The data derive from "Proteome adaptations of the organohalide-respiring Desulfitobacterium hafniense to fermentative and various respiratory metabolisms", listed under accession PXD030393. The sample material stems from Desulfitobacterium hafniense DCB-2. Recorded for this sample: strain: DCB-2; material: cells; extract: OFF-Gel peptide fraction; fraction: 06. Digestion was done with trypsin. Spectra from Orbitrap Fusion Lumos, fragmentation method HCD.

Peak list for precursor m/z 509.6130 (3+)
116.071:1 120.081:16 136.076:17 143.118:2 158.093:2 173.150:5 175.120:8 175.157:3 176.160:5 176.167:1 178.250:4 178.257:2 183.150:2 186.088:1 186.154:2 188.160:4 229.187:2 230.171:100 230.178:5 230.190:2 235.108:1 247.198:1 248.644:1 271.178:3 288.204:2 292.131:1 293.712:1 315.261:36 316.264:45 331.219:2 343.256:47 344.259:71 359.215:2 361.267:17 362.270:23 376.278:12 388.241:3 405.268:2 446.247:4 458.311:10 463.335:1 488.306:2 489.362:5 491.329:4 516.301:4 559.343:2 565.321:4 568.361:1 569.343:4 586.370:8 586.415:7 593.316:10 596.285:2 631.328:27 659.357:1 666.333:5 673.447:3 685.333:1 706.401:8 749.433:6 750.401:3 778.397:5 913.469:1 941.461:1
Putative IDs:
1. (+229.16)-TGQDFYQGLLR - 99%
Molecular formula: C66[13C]4H108N17[15N]O20; Calculated mass: 1525.8092 Da; Precursor error: +5.2 ppm; Bond coverage: 9 of 10; Species: Desulfitobacterium hafniense; Stretches of unproven order: G8-L9
Annotated peaks:
175.12 → y1+
288.20 → y2+
458.31 → y4+
586.37 → y5+
749.43 → y6+
331.22 → b1+
388.24 → b2+
516.30 → b3+
631.33 → b4+
778.40 → b5+
941.46 → b6+
158.09 → y1-NH3+
271.18 → y2-NH3+
569.34 → y5-NH3+
488.31 → a3+
750.40 → a5+
913.47 → a6+
120.08 → imm F
136.08 → imm Y
230.17 → cleaved tag